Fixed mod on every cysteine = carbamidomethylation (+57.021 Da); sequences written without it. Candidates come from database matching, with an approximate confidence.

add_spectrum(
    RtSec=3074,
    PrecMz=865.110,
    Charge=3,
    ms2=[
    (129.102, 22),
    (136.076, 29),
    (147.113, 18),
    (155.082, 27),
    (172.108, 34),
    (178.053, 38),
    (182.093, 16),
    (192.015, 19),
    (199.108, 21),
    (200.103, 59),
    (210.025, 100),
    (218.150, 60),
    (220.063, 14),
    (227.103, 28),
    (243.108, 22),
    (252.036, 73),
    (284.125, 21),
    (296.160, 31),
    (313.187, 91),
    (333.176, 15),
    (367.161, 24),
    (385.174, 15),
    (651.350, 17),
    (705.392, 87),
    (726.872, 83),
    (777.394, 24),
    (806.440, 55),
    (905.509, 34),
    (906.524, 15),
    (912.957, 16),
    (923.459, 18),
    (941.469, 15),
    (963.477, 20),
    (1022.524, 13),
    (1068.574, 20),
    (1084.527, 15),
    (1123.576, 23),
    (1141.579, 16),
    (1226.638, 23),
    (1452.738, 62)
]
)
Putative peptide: QALLNQTGDVTPEGTYVTPFKDAK
Confidence: confident, 99%
Bond coverage: 16 of 23
Protein match: Acyl-coenzyme A oxidase (ACOX3, A0ABI7Z2U2)
Taxon: Felis catus
Order not fixed by the main ion series: Q1-A2, N5-Q6, G8-D9, P12-E13, G14-T15, P19-K21
Fragment ions: y1-H2O at 129.10, imm. Y at 136.08, y1 at 147.11, a2 at 172.11, b2-H2O at 182.09, int. TP at 199.11, b2 at 200.10, y2 at 218.15, int. PE at 227.10, int. NQ at 243.11, int. PEG at 284.13, b3-NH3 at 296.16, b3 at 313.19, y3 at 333.18, int. TPEG at 385.17, b6-NH3 at 651.35, y6 at 705.39, y13^2 at 726.87, y14^2 at 777.39, y7 at 806.44, y8 at 905.51, y17^2 at 912.96, b9-H2O at 923.46, b9 at 941.47, y18^2 at 963.48, b10-H2O at 1022.52, y9 at 1068.57, y20^2 at 1084.53, b11-H2O at 1123.58, b11 at 1141.58, y11 at 1226.64, y13 at 1452.74

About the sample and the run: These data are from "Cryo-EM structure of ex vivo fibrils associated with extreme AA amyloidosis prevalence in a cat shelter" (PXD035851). Taxon: Felis catus. The sample: strain: domestic short hair; material: kidney; health: AA amyloidosis with renal failure; setting: animal shelter. Digestion of the proteins employed trypsin. MS2 spectra: HCD, acquired on Q Exactive.